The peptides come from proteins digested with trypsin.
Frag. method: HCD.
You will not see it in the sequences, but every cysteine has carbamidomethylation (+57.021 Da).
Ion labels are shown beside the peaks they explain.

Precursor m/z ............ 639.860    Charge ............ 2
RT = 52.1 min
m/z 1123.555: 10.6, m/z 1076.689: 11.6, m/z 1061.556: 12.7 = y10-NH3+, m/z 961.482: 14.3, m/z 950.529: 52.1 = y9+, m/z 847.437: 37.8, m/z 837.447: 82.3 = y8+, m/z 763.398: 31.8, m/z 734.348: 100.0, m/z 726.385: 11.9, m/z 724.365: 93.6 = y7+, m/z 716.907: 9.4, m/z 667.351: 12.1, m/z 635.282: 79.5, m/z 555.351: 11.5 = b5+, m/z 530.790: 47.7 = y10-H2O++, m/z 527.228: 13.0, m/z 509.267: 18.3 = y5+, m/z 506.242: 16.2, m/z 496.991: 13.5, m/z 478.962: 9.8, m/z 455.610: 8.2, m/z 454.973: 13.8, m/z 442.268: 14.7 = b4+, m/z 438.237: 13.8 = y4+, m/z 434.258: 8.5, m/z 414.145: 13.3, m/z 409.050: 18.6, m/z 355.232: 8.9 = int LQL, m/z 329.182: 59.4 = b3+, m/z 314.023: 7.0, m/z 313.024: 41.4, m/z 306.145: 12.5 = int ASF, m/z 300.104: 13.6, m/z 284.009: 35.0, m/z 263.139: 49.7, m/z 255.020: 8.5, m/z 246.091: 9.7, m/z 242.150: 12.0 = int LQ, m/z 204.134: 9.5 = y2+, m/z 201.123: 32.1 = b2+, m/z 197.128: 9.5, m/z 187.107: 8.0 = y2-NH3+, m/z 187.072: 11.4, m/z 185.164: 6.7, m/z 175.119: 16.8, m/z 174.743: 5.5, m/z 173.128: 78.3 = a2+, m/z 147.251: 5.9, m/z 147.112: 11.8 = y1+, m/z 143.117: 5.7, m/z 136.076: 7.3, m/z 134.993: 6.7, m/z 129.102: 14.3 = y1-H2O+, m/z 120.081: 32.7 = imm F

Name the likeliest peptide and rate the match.
  SLQLLSQASFGK | 0.90

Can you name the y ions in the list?
y1, y2, y4, y5, y7, y8 and y9.

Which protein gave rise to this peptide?
Sterile alpha motif domain-containing protein 10 (SAMD10, Q9BYL1), residues 189 to 200.